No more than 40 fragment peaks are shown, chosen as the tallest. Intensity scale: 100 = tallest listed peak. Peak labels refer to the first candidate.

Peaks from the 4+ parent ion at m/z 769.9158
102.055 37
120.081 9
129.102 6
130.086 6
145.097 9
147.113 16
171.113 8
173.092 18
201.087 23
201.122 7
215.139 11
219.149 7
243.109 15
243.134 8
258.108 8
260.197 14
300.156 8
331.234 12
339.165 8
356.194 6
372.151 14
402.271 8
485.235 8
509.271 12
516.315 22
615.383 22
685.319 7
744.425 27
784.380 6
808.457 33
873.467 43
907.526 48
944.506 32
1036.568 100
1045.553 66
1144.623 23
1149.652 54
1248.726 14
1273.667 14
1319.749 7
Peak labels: no assignments
Proposed peptide: no peptide assigned

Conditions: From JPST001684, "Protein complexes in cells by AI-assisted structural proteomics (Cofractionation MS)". In terms of species, the sample is from Bacillus subtilis subsp. subtilis str. 168. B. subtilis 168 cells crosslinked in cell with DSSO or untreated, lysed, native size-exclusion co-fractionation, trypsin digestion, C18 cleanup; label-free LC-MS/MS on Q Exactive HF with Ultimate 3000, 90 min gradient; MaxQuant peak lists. Sample conditions: strain: 168. The peptides result from digestion with trypsin.